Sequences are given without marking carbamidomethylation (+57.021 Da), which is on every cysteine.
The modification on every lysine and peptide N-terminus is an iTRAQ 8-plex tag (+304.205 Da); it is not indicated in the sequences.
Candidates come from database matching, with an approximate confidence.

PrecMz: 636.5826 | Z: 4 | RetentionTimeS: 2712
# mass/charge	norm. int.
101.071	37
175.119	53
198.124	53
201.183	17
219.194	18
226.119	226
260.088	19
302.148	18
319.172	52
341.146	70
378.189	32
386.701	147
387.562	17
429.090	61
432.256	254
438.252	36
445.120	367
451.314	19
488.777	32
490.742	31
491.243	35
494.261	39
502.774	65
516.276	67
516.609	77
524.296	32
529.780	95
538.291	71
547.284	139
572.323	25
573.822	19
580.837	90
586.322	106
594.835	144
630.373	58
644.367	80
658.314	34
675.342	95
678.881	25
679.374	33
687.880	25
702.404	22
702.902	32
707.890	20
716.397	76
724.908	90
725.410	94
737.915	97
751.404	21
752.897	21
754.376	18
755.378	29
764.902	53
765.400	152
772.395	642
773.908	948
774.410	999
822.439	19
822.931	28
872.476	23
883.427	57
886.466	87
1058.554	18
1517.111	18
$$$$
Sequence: RREEEALVSGDPQPQDLGSR
Match confidence: high, 99%
Modified residues: only the fixed ones | Mass error: -1.2 ppm | Intensity explained: 81% | Measured neutral mass: 2542.301 Da
What each peak is: 175.119: y(1), 319.172: y(3), 432.256: y(4), 547.284: y(5), 675.342: y(6), 772.395: y(7), 386.701: y(7)++, 438.252: b(4)++, 502.774: b(5)++, 538.291: b(6)++, 594.835: b(7)++, 644.367: b(8)++, 687.880: b(9)++, 716.397: b(10)++, 773.908: b(11)++, 516.276: b(11)+++, 822.439: b(12)++, 886.466: b(13)++, 302.148: y(3)-NH3, 658.314: y(6)-NH3, 378.189: y(7)-NH3++, 883.427: y(8)-NH3, 490.742: y(9)-NH3++, 494.261: b(5)-NH3++, 1058.554: b(6)-NH3, 529.780: b(6)-NH3++, 586.322: b(7)-NH3++, 678.881: b(9)-H2O++, 679.374: b(9)-NH3++, 707.890: b(10)-NH3++, 764.902: b(11)-H2O++, 765.400: b(11)-NH3++, 198.124: internal-PQ-CO, 226.119: internal-PQ, 260.088: internal-SGD, 341.146: internal-DPQ, 101.071: imm(Q), 491.243: y(9)-NH3++ 13C, 516.609: b(11)+++ 13C, 774.410: b(11)++ 13C, 822.931: b(12)++ 13C

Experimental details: Taxon: Rattus rattus. Recorded for this sample: material: INS-1E insulinoma cells; strain: INS-1E. Protein digestion was performed with trypsin. Instrument and fragmentation method: LTQ Orbitrap Velos, HCD.